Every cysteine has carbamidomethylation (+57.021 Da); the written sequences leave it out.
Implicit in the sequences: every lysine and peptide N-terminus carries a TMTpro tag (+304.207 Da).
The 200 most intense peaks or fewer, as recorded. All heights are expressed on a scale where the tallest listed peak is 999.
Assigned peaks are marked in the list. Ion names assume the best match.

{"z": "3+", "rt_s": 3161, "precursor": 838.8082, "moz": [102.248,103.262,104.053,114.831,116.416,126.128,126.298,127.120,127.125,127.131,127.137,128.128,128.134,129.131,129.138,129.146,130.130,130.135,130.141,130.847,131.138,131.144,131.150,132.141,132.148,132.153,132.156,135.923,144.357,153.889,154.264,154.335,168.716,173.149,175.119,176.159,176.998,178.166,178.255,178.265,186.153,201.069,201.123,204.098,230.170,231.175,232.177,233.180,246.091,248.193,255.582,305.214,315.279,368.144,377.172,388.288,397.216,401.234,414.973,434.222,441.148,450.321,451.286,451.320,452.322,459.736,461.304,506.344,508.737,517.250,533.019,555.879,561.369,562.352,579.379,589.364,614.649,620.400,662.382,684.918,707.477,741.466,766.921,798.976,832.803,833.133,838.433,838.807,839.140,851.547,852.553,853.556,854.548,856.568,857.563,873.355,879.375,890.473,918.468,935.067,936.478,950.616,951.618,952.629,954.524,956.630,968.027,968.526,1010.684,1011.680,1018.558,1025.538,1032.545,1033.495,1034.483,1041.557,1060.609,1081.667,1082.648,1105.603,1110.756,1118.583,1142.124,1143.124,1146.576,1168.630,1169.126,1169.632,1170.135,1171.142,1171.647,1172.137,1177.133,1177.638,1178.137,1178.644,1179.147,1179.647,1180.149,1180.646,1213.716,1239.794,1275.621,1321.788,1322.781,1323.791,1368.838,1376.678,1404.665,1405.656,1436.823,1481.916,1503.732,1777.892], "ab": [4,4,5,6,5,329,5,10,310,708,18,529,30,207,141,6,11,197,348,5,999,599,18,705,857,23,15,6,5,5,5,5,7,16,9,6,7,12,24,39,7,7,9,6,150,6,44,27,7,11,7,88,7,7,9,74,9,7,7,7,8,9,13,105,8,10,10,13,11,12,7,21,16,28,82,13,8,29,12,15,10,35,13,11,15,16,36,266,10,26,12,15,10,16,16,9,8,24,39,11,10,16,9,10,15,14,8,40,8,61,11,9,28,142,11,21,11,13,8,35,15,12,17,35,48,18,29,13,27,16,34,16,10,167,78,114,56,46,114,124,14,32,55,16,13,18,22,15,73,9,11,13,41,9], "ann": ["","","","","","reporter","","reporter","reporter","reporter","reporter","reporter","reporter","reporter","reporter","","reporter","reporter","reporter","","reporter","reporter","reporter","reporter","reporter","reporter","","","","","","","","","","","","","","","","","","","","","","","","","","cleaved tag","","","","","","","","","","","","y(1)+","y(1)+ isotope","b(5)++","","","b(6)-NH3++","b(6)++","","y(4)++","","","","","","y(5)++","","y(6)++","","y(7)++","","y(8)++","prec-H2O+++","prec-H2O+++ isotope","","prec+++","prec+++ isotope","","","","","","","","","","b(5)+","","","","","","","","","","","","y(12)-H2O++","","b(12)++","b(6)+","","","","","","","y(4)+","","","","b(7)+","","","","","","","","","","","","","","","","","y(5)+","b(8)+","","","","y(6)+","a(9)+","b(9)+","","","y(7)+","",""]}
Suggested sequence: RPCEADLEENIKK
Estimated confidence: 0.95
Calculated monoisotopic mass: 2513.4093 Da; Intensity explained: 75%; Bonds covered: 6 of 12; Observed mass: 2513.403 Da; Stretches of unproven order: R1-A5, N10-K12

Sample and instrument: The specimen is from Mus musculus. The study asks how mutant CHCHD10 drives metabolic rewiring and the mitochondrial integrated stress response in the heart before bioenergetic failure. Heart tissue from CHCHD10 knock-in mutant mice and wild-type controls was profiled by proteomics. Experimental condition: material: heart. Protein cleavage by trypsin. Note that the data were acquired on Orbitrap Fusion Lumos with HCD fragmentation.